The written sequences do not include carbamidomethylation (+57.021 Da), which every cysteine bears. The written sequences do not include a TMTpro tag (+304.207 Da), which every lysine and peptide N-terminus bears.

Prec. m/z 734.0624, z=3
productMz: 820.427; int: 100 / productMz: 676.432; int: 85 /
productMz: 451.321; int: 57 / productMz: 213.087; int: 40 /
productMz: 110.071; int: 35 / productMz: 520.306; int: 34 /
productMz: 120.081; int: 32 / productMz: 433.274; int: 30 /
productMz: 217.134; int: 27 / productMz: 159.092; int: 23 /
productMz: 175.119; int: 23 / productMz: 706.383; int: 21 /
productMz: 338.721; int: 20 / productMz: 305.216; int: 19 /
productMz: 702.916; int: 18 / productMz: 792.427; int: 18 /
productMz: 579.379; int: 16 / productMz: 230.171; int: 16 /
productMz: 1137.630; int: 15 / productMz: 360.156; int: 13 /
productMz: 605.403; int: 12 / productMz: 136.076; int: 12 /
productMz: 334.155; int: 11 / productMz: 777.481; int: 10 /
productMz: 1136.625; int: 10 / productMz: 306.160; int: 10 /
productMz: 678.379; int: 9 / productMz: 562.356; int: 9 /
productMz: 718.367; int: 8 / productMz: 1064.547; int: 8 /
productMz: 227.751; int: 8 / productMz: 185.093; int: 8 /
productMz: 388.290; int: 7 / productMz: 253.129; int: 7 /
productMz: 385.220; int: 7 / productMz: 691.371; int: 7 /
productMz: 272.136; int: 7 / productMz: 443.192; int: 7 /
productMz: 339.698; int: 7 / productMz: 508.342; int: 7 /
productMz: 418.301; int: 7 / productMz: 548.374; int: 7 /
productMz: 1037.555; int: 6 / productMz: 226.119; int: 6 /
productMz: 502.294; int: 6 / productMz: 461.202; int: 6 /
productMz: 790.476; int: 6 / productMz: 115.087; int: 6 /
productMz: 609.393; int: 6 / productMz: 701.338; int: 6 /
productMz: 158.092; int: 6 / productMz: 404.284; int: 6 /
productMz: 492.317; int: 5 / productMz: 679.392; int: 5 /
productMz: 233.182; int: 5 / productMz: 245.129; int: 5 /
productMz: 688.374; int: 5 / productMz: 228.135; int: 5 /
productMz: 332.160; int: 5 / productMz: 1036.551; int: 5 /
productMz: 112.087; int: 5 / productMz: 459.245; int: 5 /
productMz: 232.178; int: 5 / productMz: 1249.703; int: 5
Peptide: QSWNPFPDFTPQK 99%
Modified residues: only the fixed ones; Elemental formula: C91[13C]14H152N20[15N]4O27; Calculated monoisotopic mass: 2199.1610 Da; Precursor error: +2.0 ppm; Bonds covered: 9 of 12; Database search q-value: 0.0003; Species: Homo sapiens; Measured neutral mass: 2199.165 Da; Residues whose order the peaks leave open: P5-F6, P7-F9
Fragment matches: 451.32 is y1+; 579.38 is y2+; 676.43 is y3+; 338.72 is y3++; 777.48 is y4+; 1136.63 is y7+; 433.27 is b1+; 520.31 is b2+; 706.38 is b3+; 820.43 is b4+; 1064.55 is b6+; 562.36 is y2-NH3+; 502.29 is b2-H2O+; 688.37 is b3-H2O+; 492.32 is a2+; 1036.55 is a6+; 185.09 is int. PD-CO; 213.09 is int. PD; 217.13 is int. PF-CO; 226.12 is int. PQ; 245.13 is int. PF; 360.16 is int. FPD; 461.20 is int. PDFT; 120.08 is imm. F; 159.09 is imm. W; 305.22 is tag ion

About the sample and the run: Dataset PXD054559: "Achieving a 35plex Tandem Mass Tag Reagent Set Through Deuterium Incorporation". The analysed material came from Homo sapiens. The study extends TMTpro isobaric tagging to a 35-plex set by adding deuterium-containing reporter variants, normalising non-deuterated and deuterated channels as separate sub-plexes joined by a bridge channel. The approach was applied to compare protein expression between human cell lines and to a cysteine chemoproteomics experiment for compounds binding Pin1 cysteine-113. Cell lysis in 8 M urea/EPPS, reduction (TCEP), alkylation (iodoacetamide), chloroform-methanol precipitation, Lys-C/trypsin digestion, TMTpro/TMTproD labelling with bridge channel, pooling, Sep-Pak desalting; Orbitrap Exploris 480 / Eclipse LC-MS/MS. The sample: material: cells. The digesting enzyme was trypsin. Fragmentation type: HCD.